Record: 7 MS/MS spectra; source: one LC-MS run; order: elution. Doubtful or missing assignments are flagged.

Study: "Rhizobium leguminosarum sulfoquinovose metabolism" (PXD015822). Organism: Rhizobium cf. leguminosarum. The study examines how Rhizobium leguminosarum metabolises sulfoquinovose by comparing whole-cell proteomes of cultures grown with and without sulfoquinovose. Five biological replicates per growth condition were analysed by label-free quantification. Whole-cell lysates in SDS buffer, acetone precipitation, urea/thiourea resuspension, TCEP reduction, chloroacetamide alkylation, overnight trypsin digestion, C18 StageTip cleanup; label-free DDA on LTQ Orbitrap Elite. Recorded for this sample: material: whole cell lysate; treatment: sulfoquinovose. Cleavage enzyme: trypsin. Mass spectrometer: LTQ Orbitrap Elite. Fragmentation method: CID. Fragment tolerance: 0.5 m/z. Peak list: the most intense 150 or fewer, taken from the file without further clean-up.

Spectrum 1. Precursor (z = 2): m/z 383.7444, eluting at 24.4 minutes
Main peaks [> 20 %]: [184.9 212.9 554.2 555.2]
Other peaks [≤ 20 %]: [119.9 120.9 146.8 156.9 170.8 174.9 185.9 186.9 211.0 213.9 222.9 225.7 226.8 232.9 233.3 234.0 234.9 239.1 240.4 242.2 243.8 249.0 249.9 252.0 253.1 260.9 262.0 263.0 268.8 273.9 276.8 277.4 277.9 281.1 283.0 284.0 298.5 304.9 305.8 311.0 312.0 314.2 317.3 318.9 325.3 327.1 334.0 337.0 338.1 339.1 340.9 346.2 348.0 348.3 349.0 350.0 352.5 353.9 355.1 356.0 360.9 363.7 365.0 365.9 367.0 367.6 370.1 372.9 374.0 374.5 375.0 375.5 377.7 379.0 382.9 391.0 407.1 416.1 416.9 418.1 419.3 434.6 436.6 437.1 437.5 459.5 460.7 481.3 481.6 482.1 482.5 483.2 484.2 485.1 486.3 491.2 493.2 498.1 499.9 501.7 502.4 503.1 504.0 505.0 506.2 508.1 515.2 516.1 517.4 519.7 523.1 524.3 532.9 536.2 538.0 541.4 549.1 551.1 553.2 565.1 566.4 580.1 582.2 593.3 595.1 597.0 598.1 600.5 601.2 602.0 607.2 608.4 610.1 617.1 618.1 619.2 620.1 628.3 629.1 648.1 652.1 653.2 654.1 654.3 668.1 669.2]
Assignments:
554.2  y6
212.9  b2
184.9  a2
555.2  y6 iso1
483.2  y5
284.0  b3
374.5  prec-H2O 2+
653.2  y7
484.2  y5 iso1
654.1  y7 iso1
Leading candidate: LVAPAAPK - medium

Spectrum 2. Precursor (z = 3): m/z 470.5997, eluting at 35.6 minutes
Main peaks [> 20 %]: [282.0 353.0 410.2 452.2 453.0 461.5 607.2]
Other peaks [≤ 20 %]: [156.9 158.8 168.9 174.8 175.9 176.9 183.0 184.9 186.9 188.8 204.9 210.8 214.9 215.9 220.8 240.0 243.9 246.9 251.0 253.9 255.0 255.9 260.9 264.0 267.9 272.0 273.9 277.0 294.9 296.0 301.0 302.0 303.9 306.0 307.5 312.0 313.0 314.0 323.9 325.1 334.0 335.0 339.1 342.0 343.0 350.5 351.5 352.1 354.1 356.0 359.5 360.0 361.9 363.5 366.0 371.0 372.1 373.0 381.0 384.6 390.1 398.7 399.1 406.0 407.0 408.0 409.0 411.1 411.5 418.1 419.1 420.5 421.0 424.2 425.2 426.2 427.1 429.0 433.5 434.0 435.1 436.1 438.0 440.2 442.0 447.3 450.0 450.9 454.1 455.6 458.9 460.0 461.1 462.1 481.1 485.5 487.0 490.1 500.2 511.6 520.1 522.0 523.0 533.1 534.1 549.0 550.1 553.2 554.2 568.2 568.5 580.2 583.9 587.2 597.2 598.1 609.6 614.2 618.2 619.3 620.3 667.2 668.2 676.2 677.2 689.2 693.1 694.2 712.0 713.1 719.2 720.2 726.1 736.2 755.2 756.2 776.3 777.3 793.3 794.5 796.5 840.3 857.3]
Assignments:
353.0  y3-H2O
371.0  y3
520.1  b9 2+
334.0  b6 2+
325.1  b6-H2O 2+
440.2  b4
553.2  b5
399.1  b7 2+
174.8  y1
500.2  y4
614.2  y5
667.2  b6
857.3  y7
668.2  b6 iso1
554.2  b5 iso1
Leading candidate: RLGIINENEPVR - high

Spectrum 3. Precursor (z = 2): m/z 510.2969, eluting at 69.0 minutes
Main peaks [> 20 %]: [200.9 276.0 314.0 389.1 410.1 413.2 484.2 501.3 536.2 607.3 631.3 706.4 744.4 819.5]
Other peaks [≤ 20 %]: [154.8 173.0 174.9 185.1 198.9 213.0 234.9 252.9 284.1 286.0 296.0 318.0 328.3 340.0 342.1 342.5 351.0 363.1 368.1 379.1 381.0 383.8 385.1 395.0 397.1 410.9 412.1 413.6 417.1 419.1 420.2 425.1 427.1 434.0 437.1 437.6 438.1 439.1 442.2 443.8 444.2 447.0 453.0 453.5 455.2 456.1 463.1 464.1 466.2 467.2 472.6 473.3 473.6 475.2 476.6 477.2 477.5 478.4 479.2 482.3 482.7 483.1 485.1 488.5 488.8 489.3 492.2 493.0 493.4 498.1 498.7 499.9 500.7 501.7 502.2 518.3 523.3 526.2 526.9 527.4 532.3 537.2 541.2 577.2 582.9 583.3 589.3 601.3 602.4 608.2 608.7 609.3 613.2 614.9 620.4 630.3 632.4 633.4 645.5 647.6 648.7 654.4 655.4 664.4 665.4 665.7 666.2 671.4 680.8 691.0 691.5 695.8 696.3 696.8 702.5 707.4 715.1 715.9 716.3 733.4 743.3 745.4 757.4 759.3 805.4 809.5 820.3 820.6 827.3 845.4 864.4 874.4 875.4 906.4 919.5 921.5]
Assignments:
607.3  y5
706.4  y6
819.5  y7
536.2  y4
501.3  prec-H2O 2+
413.2  b4
484.2  b5
410.1  y7 2+
314.0  b3
744.4  b7
200.9  b2
276.0  y2
389.1  y3
631.3  b6
475.2  y8 2+
707.4  y6 iso1
608.2  y5 iso1
845.4  b8
173.0  a2
820.3  y7 iso1
537.2  y4 iso1
632.4  b6 iso1
745.4  b7 iso1
613.2  b6-H2O
518.3  y4-H2O
589.3  y5-H2O
485.1  b5 iso1
Leading candidate: AEIVAFLTR - high

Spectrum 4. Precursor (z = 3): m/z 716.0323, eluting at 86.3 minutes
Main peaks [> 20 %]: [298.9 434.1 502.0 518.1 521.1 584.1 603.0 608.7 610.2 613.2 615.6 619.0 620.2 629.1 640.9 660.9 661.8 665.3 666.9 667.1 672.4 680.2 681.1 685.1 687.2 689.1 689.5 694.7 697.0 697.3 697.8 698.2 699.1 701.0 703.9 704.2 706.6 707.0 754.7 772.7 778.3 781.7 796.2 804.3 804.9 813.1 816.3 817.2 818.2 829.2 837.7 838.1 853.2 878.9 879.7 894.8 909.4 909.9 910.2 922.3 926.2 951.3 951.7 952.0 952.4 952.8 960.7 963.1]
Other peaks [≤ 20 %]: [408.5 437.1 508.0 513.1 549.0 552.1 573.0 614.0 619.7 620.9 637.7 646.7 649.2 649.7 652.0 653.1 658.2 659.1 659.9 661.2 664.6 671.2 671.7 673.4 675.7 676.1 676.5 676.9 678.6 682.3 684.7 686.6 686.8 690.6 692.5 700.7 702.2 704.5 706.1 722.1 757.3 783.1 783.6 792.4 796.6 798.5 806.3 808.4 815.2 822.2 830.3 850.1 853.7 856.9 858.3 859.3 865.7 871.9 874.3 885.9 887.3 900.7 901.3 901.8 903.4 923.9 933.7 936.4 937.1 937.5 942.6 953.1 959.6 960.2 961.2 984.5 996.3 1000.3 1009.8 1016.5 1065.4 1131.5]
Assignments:
838.1  y17 2+
781.7  y16 2+
698.2  b7
951.3  y19 2+ or b19 2+
521.1  y5
667.1  y13 2+ or y20 3+
620.2  y6
778.3  y8
584.1  b5
434.1  y4
699.1  b7 iso1
909.4  y9
996.3  y10
856.9  b17 2+
Leading candidate: FPLILGGDHSLSMGTVSGMAR - high

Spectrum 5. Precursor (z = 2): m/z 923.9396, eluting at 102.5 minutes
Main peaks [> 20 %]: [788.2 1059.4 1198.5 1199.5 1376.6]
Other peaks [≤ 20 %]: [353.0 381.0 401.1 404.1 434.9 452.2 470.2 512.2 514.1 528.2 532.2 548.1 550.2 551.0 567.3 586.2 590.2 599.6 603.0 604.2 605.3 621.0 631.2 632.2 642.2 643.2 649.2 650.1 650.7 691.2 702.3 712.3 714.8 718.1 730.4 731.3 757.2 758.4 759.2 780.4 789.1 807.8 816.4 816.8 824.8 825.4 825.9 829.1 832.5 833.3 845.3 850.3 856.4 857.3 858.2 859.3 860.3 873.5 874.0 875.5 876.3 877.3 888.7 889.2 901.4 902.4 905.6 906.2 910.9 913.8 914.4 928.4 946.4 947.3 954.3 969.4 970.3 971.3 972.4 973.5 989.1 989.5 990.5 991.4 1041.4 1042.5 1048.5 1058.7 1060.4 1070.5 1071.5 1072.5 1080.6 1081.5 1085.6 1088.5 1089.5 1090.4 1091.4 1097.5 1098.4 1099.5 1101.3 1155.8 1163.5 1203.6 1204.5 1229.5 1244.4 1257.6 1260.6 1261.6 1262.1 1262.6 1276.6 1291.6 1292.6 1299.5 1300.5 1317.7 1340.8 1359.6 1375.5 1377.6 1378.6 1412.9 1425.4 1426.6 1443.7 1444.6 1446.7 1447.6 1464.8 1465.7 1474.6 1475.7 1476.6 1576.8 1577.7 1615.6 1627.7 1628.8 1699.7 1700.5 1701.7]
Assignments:
1198.5  y11
788.2  y7
1199.5  y11 iso1
1059.4  b9
1299.5  y12
789.1  y7 iso1
649.2  b5
631.2  b5-H2O
901.4  y8
1041.4  b9-H2O
1060.4  b9 iso1
972.4  y9
1300.5  y12 iso1
902.4  y8 iso1
1042.5  b9-H2O iso1
1446.7  y13
650.1  b5 iso1
946.4  b8
548.1  b4
973.5  y9 iso1
590.2  y5
928.4  b8-H2O
1447.6  y13 iso1
691.2  y6
404.1  y4
947.3  b8 iso1
1443.7  b12
401.1  b3
1257.6  b11
Leading candidate: VDWFTPEALPTWGDGR - high

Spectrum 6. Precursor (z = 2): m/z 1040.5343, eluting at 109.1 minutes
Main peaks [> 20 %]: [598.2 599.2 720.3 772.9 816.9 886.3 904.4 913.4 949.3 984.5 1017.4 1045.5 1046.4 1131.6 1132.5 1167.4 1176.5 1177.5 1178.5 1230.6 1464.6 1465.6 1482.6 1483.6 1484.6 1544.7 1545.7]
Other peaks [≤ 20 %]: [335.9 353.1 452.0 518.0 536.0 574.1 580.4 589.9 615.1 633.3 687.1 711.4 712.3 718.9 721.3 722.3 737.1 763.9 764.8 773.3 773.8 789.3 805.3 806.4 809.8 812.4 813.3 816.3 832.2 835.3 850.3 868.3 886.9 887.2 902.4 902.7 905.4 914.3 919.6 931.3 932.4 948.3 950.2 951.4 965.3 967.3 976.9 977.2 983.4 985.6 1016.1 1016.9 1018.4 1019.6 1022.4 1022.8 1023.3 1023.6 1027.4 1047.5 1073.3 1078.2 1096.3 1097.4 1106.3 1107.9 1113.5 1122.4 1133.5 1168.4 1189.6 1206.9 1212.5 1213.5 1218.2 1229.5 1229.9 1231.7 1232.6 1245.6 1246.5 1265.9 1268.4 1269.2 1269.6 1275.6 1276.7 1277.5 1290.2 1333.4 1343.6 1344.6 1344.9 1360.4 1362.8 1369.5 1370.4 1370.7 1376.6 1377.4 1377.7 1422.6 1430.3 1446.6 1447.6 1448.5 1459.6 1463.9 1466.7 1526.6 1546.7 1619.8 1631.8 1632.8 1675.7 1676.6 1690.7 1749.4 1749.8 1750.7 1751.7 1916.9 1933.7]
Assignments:
598.2  y6
1131.6  y11
1464.6  b14-H2O
1230.6  y12
1482.6  b14
1132.5  y11 iso1
1483.6  b14 iso1
949.3  b9
599.2  y6 iso1
984.5  y10
913.4  y9
1465.6  b14-H2O iso1
1167.4  b11
985.6  y10 iso1
1268.4  b12
1231.7  y12 iso1
850.3  b8
812.4  y8
914.3  y9 iso1
1096.3  b10
711.4  y7
950.2  b9 iso1
931.3  b9-H2O
832.2  b8-H2O
1168.4  b11 iso1
813.3  y8 iso1
1749.8  b17
1097.4  b10 iso1
1369.5  b13
1750.7  b17 iso1
1113.5  y11-H2O
1213.5  y12-NH3
712.3  y7 iso1
737.1  b7
1675.7  y16
1269.2  b12 iso1
1676.6  y16 iso1
932.4  b9-H2O iso1
Leading candidate: GAFEGC[Carbamidomethyl]DIVFATTIPGLLAK - fairly high

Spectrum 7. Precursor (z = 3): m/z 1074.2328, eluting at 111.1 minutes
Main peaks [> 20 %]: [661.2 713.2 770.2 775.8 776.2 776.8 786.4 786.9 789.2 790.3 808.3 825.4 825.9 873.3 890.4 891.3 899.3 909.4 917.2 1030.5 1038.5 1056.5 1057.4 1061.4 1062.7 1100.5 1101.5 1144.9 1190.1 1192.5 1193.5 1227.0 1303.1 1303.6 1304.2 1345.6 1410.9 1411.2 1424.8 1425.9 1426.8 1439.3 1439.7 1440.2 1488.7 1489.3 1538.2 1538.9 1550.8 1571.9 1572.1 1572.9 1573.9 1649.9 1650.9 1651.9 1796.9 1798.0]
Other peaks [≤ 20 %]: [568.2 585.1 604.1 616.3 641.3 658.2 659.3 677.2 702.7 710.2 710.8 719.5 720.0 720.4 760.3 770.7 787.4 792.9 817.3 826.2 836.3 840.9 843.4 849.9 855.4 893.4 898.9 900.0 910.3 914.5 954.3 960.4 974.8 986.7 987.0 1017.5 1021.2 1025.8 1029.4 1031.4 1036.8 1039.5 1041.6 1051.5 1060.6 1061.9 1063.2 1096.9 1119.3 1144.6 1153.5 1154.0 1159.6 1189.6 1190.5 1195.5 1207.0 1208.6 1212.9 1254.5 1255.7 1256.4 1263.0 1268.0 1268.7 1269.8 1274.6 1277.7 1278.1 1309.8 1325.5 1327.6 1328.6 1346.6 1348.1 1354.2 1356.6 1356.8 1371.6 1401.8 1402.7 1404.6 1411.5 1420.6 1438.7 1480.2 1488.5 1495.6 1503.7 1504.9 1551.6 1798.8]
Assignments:
1424.8  y14
1425.9  y14 iso1
775.8  b14 2+
786.4  y15 2+
1303.6  b24 2+
825.4  b15 2+
713.2  y14 2+
899.3  b16 2+
1649.9  b15
1650.9  b15 iso1
1571.9  y15
1100.5  y11
1550.8  b14
1796.9  b16
719.5  b13 2+
1327.6  y13
836.3  y16 2+
616.3  y6
1488.5  b28 2+
1551.6  b14 iso1
1189.6  b22 2+
914.5  y9
843.4  y8
1328.6  y13 iso1
1041.6  y20 2+ or y29 3+
Leading candidate: VMPDTTLHDEANLLVFPNLDAANITLGVVK - fairly high